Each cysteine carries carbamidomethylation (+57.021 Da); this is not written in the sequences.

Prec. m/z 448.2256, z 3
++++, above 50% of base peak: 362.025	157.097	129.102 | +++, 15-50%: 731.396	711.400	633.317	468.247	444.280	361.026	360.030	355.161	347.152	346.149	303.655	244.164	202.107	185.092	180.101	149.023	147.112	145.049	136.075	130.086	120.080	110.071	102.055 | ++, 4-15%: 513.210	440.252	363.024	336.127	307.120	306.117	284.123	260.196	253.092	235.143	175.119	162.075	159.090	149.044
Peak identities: 147.112 y1, 260.196 y2, 444.280 y4, 731.396 y7, 513.210 b4, 129.102 y1-H2O, 130.086 y1-NH3, 102.055 immonium E, 110.071 immonium H
Interpretation: LM(ox)DHVGTEPSIK
Posterior probability: 0.90
Modifications: oxidation on M2; Molecular formula: C57H95N15O20S; Calculated mass: 1341.6599 Da; Mass error: -3.6 ppm; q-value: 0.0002; From protein: Dolichyl-diphosphooligosaccharide--protein glycosyltransferase subunit 2 (RPN2, P04844); Location: 218-229; Species: Homo sapiens; Precursor neutral mass: 1341.655 Da; Order taken from the database: L1-H4, G6-E8, P9-S10

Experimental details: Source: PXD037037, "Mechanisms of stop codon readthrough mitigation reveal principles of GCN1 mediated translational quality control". Species in the dataset: Caenorhabditis elegans and Homo sapiens. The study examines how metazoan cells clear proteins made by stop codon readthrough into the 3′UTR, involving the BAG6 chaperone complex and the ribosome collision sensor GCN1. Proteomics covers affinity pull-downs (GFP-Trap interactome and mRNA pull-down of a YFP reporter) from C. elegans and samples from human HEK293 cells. Digestion enzyme: trypsin. Instrument: Q Exactive HF, HCD.